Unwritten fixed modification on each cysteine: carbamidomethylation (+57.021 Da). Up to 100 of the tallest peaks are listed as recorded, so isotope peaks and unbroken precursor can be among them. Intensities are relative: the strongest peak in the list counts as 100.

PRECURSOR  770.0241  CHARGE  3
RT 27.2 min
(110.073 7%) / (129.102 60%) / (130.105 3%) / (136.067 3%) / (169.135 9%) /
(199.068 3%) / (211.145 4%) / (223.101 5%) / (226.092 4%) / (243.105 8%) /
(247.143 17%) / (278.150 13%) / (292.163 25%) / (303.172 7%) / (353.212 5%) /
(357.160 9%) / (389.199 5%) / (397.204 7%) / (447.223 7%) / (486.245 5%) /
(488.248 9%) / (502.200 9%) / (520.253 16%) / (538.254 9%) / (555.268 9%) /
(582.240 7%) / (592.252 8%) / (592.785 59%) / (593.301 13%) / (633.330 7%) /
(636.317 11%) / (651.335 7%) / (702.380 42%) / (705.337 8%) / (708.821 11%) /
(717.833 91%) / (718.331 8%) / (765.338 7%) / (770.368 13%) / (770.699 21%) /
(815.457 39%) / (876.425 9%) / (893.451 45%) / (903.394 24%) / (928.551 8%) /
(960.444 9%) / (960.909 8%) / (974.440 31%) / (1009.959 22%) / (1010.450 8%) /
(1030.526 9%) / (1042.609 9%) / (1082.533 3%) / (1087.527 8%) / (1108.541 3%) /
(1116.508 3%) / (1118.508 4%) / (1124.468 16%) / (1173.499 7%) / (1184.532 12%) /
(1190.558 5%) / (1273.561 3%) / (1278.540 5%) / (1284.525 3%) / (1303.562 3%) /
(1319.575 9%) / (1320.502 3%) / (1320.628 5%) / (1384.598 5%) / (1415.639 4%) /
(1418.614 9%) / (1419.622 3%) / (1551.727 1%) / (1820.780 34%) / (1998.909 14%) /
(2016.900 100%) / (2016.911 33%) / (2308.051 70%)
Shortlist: {"YKPVCNQVECHPYLNQMK": 0.99}
Modified residues: only the fixed ones
Monoisotopic mass: 2307.0599 Da
Precursor mass error: -4.1 ppm
Intensity explained: 39%
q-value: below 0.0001
Measured neutral mass: 2307.050 Da
Residues whose order the peaks leave open: Y1-K2, C5-Q7, P12-Y13, N15-Q16, M17-K18
Identified fragments: 278.150 [y2], 520.253 [y4], 633.330 [y5], 893.451 [y7], 447.223 [y7++], 1030.526 [y8], 1190.558 [y9], 1319.575 [y10], 1418.614 [y11], 1820.780 [y14], 960.444 [y15++], 2016.911 [y16], 292.163 [b2], 1118.508 [b9], 1278.540 [b10], 1415.639 [b11], 129.102 [y1-H2O], 389.199 [y3-NH3], 876.425 [y7-NH3], 1173.499 [y9-NH3], 765.338 [y12-NH3++], 1998.909 [y16-H2O], 486.245 [b8-H2O++], 2308.051 [precursor], 357.160 [internal PVC], 488.248 [internal PYLN], 502.200 [internal VCNQ], 110.073 [imm(H)], 130.105 [y1-H2O iso1], 1419.622 [y11 iso1]

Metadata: Enzymatic digestion was performed using trypsin.